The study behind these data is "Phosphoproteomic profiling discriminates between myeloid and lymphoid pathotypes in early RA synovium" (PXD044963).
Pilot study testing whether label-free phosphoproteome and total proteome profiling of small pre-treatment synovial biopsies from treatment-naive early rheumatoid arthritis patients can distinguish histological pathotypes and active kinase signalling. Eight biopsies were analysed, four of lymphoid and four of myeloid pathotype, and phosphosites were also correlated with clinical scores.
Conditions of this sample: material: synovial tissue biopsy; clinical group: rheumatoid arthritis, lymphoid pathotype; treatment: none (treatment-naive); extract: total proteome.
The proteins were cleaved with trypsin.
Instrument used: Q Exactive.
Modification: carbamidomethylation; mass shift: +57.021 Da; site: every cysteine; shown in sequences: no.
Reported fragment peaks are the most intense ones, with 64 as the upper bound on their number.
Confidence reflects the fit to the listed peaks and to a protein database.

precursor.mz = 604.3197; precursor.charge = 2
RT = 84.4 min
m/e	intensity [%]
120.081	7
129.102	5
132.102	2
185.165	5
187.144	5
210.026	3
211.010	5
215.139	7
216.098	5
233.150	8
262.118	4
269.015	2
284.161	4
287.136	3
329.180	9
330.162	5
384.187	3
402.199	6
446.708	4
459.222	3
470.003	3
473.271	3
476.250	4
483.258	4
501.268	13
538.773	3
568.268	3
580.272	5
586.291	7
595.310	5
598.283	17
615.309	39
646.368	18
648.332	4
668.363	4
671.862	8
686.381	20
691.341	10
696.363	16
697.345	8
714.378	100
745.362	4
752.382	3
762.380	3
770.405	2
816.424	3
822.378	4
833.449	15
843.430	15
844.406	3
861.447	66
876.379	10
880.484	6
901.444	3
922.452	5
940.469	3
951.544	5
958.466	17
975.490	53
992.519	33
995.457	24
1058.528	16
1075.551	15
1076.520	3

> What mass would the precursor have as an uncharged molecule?
1206.625 Da, calculated as (m/z − 1.00728) × 2.

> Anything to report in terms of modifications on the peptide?
None.

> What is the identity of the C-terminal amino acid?
L/I (leucine or isoleucine).

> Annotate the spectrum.
132.102 y1; 233.150 y2; 402.199 b4; 501.268 b5; 615.309 b6; 714.378 b7; 861.447 b8; 975.490 b9; 538.773 b10++; 215.139 y2-H2O; 329.180 y3-H2O; 330.162 y3-NH3; 476.250 y4-H2O; 384.187 b4-H2O; 483.258 b5-H2O; 598.283 b6-NH3; 696.363 b7-H2O; 697.345 b7-NH3; 843.430 b8-H2O; 958.466 b9-NH3; 1058.528 b10-H2O; 473.271 a5; 686.381 a7; 833.449 a8; 595.310 precursor-H2O++; 216.098 int. NT; 262.118 int. FN; 120.081 Imm-F

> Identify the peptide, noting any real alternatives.
KGTDVNVFNTI
Confidence: 99%